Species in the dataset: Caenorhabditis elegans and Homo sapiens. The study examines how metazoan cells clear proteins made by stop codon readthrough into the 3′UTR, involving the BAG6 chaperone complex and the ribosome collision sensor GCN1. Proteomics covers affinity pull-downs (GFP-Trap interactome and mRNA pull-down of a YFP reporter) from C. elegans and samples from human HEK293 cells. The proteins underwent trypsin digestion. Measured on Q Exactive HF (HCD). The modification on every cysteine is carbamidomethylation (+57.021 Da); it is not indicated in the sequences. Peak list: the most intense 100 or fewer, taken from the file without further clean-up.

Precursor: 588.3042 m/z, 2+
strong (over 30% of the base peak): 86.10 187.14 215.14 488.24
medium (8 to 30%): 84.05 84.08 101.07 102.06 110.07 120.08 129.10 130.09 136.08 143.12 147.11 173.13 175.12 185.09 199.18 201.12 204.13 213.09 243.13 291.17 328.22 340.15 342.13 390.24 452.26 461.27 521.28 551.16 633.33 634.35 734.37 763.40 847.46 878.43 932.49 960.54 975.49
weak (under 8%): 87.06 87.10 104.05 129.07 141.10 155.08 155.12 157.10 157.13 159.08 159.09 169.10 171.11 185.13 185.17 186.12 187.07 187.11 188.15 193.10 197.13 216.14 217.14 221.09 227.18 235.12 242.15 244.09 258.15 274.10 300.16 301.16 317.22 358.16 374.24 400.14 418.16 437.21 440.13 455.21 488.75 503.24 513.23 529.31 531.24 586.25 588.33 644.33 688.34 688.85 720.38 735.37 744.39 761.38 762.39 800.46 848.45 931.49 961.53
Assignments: 84.05: immonium E-H2O | 84.08: immonium K-NH3 | 86.10: immonium L/I | 87.10: immonium L/I 13C | 102.06: immonium E | 104.05: immonium M | 129.10: y1-H2O | 130.09: y1-NH3 | 147.11: y1 | 173.13: a2 | 186.12: y2-H2O | 187.11: y2-NH3 | 201.12: b2 | 204.13: y2 | 291.17: y3 | 342.13: PDE internal | 358.16: DEL internal | 390.24: y4 | 455.21: PDEL internal | 488.24: y9 2+ | 488.75: y9 2+ 13C | 521.28: y5 | 634.35: y6 | 763.40: y7 | 878.43: y8 | 975.49: y9
Matches:
#1 LSPDELMVSGK 99%
Mods: none; Elemental formula: C50H86N12O18S; Monoisotopic mass: 1174.5904 Da; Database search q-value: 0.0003
Likely interfering peptide: TLLITGDSGIGK [z=2] - 215.14: b2 | 317.22: y3 | 328.22: b3 | 374.24: y4 | 461.27: y5 | 734.37: y8 | 847.46: y9 | 960.54: y10